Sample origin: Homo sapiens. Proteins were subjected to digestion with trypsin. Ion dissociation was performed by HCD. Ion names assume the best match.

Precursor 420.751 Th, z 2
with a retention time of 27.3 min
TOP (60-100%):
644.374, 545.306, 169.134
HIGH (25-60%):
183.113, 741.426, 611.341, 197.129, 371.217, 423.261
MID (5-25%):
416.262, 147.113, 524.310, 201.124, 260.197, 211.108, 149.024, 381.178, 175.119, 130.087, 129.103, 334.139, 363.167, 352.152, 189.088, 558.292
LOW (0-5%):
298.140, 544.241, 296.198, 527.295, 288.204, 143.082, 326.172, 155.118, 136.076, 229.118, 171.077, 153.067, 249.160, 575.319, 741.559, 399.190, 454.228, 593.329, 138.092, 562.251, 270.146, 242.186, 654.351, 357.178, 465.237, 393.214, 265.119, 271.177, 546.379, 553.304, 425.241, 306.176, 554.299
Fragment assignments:
ion	m/z
y1	175.119
y2	288.204
y3	416.262
y4	545.306
y5	644.374
y6	741.426
y6++	371.217
b2	197.129
b3	296.198
b4	425.241
b5	553.304
y2-NH3	271.177
y4-H2O	527.295
a2	169.134
internal-VE-CO	201.124
internal-VE-H2O	211.108
internal-VE	229.118
internal-PVE	326.172
internal-VEQ	357.178
internal-PVEQ	454.228
Match: VPVEQLR
ID confidence: 0.99
Elemental formula: C37H65N11O11 | Calculated mass: 839.4865 Da | Share of listed intensity explained: 61% | Bond coverage: 6 of 6 | Protein match: Grainyhead-like protein 3 homolog (GRHL3, Q8TE85) | Residues: 292-298 | Taxon: Homo sapiens | Order not fixed by the main ion series: none